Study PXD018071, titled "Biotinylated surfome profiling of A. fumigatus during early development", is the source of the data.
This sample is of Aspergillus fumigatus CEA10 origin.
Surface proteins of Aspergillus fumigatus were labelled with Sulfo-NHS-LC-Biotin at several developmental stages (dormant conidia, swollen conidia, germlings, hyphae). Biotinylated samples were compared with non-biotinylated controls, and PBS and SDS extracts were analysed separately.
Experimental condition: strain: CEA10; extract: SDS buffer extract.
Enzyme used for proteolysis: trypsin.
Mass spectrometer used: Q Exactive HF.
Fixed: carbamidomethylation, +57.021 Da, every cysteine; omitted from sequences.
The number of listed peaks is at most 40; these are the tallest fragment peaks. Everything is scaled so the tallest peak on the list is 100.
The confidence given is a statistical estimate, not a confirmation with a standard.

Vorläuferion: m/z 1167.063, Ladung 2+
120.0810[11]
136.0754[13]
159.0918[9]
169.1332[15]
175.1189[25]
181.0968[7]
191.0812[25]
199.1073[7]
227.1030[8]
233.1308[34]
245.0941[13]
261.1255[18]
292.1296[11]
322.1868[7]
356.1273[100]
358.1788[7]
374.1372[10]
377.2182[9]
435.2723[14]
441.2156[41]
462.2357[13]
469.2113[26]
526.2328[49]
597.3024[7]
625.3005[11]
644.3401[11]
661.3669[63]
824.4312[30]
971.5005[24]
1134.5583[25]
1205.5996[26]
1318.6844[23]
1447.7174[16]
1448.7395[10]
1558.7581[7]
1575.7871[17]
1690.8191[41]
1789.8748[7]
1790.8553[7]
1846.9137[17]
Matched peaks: {"imm F": 120.0810, "imm Y": 136.0754, "y1": 175.1189, "a2": 199.1073, "b2": 227.1030, "int M[Oxidation]I-CO": 233.1308, "int PM[Oxidation]": 245.0941, "int M[Oxidation]I": 261.1255, "y2": 322.1868, "b3-H2O": 356.1273, "int PM[Oxidation]I": 358.1788, "b3": 374.1372, "y3": 435.2723, "b4-H2O": 469.2113, "b5-H2O": 526.2328, "b6-H2O": 625.3005, "y5-NH3": 644.3401, "y5": 661.3669, "y6": 824.4312, "y7": 971.5005, "y8": 1134.5583, "y9": 1205.5996, "y10": 1318.6844, "y11": 1447.7174, "y12-NH3": 1558.7581, "y12": 1575.7871, "y13": 1690.8191, "y14": 1789.8748, "y15": 1846.9137}
Likeliest peptide: EPM[Oxidation]IGVN[Deamidated]QELAYFYPELFR, 98%
Modifications: oxidation on M3 and deamidation on N7
Calculated monoisotopic mass: 2332.1086 Da
Explained intensity: 81%
Backbone bonds with an ion: 16 of 18
Source protein: Alpha-S1-casein (CSN1S1, P02662)
Position in protein: 148-166